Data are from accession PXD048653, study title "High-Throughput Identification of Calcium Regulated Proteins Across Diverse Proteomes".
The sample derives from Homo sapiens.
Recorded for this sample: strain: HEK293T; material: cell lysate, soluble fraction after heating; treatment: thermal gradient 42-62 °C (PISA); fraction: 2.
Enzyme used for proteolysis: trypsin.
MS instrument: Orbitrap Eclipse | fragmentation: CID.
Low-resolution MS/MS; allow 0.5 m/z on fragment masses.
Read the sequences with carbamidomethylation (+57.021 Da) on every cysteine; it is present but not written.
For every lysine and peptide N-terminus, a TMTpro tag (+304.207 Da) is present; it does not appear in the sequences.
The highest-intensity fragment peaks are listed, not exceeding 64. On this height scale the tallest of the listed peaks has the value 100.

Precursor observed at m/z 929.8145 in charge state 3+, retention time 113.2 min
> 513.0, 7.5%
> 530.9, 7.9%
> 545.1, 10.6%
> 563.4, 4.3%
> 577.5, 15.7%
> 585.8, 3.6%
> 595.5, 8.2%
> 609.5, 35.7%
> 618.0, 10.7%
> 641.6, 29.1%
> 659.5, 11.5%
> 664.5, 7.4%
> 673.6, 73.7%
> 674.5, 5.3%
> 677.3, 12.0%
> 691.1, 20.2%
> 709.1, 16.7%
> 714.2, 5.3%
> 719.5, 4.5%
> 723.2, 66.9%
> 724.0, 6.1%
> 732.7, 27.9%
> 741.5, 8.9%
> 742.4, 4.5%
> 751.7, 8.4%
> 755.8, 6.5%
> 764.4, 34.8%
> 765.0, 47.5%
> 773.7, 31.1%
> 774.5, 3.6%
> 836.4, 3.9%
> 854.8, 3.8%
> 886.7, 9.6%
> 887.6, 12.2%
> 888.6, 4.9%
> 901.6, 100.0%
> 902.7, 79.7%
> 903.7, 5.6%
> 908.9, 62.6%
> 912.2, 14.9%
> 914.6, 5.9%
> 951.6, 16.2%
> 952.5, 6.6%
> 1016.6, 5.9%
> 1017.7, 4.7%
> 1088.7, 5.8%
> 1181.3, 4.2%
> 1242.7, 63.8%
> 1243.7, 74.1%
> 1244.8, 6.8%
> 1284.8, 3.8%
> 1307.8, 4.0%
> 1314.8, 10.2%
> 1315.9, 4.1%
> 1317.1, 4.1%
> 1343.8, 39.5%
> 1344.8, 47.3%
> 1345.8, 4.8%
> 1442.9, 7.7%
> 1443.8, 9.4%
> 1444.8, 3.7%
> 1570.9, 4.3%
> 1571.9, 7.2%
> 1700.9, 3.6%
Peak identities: 901.6 is y8; 1016.6 is y9 +D; 1242.7 is y11 +PE; 1343.8 is y12 +T; 1442.9 is y13 +V; 1570.9 is y14 +Q; 836.4 is b5; 951.6 is b6 +D; 1088.7 is b7 +H; 545.1 is b7²⁺; 609.5 is b8²⁺ +E; 673.6 is b9²⁺ +Q; 1444.8 is b10 +V; 723.2 is b10²⁺; 773.7 is b11²⁺ +T; 886.7 is b13²⁺ +PE; 659.5 is y5-NH3; 764.4 is b11-H2O²⁺; 952.5 is b6 iso1; 1017.7 is y9 iso1
Best hit: GLTM(ox)LDHEQVTPEDPGAQFLIR (confidence 90%)
PTMs: oxidation on M4 | Intensity explained: 45% | Cleavages seen: 9 of 21